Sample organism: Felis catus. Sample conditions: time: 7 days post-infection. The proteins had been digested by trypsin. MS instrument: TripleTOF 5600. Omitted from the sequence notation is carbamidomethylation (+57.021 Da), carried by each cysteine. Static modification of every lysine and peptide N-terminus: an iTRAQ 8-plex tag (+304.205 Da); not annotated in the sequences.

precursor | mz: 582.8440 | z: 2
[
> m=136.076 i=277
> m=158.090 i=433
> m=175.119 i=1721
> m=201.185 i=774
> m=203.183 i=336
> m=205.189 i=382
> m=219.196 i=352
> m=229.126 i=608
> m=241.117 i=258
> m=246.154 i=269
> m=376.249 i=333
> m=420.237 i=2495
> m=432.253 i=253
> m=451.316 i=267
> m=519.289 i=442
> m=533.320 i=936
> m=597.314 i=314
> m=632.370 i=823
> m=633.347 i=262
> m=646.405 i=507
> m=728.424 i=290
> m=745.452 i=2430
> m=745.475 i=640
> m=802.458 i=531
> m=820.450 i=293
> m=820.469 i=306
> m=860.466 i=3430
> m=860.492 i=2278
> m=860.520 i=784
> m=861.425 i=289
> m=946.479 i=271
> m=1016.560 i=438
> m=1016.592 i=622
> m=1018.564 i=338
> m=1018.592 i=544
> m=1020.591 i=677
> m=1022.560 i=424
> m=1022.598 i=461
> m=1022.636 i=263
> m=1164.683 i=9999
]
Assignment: DLLSSVAR
How sure: 99%
Could also be: -
Modifications: only the fixed ones | Cleavages seen: 7 of 7 | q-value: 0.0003 | Protein's organism: Felis catus | Observed mass: 1163.673 Da | Residues the ladder does not order: none
What each peak is:
[
> m=136.076 i=277 none
> m=158.090 i=433 y1-NH3
> m=175.119 i=1721 y1
> m=201.185 i=774 none
> m=203.183 i=336 none
> m=205.189 i=382 none
> m=219.196 i=352 none
> m=229.126 i=608 y2-NH3
> m=241.117 i=258 none
> m=246.154 i=269 y2
> m=376.249 i=333 none
> m=420.237 i=2495 b1
> m=432.253 i=253 y4
> m=451.316 i=267 none
> m=519.289 i=442 y5
> m=533.320 i=936 b2
> m=597.314 i=314 none
> m=632.370 i=823 y6
> m=633.347 i=262 none
> m=646.405 i=507 b3
> m=728.424 i=290 y7-NH3
> m=745.452 i=2430 y7
> m=745.475 i=640 none
> m=802.458 i=531 b5-H2O
> m=820.450 i=293 none
> m=820.469 i=306 b5
> m=860.466 i=3430 none
> m=860.492 i=2278 none
> m=860.520 i=784 none
> m=861.425 i=289 none
> m=946.479 i=271 none
> m=1016.560 i=438 none
> m=1016.592 i=622 none
> m=1018.564 i=338 none
> m=1018.592 i=544 none
> m=1020.591 i=677 none
> m=1022.560 i=424 none
> m=1022.598 i=461 none
> m=1022.636 i=263 none
> m=1164.683 i=9999 precursor
]